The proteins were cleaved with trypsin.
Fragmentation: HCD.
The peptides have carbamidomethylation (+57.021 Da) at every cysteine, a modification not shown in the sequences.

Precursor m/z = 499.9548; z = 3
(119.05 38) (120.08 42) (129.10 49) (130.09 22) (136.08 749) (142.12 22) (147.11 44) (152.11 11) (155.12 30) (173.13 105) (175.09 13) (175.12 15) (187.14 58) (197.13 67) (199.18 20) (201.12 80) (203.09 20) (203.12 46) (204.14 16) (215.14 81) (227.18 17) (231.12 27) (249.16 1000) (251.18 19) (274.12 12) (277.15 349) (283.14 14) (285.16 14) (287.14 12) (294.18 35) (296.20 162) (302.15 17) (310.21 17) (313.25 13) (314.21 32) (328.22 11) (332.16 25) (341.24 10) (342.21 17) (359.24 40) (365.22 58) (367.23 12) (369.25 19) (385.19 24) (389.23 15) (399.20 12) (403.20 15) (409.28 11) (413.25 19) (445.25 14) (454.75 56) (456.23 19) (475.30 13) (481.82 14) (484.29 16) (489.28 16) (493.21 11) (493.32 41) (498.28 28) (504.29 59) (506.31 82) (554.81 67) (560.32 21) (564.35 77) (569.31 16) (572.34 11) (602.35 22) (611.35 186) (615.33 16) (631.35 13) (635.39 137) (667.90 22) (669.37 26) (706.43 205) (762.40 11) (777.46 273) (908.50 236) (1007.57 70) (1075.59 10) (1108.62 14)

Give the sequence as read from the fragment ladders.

Precursor at m/z 499.9548 and 3+, hence neutral mass 1496.843 Da.

y ions in order from the C-terminus, measured from water plus a proton (19.018):
y1 147.11: +128.09 = K
y2 294.18: +147.07 = F
y3 365.22: +71.04 = A
y4 493.32: +128.10 = K
y5 564.35: +71.03 = A
y6 635.39: +71.04 = A
y7 706.43: +71.04 = A
y8 777.46: +71.03 = A
y9 908.50: +131.04 = M
y10 1007.57: +99.07 = V
y11 1108.62: +101.05 = T
MH+ - last y ion: 389.23 = a gap of unknown composition

Together the steps give [389.23]TVMAAAAKAFK, with each open stretch written as its mass.

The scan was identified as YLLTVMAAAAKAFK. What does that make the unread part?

- YLL: calculated 389.231, observed 389.23
Its calculated mass is 1496.843 Da, and the precursor gives 1496.843.

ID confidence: firm, 99%
Marked peaks: 120.08 [imm F], 129.10 [y1-H2O], 130.09 [y1-NH3], 136.08 [imm Y], 147.11 [y1], 173.13 [internal TV-CO], 175.09 [internal MA-CO], 187.14 [internal LT-CO], 197.13 [internal LT-H2O], 199.18 [internal LL-CO], 201.12 [internal TV], 203.09 [internal MA], 203.12 [internal VM-CO], 215.14 [internal LT], 227.18 [internal LL], 231.12 [internal VM], 249.16 [a2], 274.12 [internal MAA], 277.15 [b2], 285.16 [internal AAAA], 294.18 [y2], 296.20 [internal LTV-H2O], 302.15 [internal VMA], 310.21 [internal LLT-H2O], 314.21 [internal LTV], 328.22 [internal LLT], 332.16 [internal TVM], 342.21 [internal AAAK], 365.22 [y3], 389.23 [y8++], 403.20 [internal TVMA], 445.25 [internal LTVM], 454.75 [y9++], 475.30 [y4-H2O], 493.32 [y4], 504.29 [y10++], 554.81 [y11++], 564.35 [y5], 572.34 [b5-H2O], 602.35 [y12-H2O++], 611.35 [y12++], 635.39 [y6], 667.90 [y13++], 706.43 [y7], 777.46 [y8], 908.50 [y9], 1007.57 [y10], 1108.62 [y11]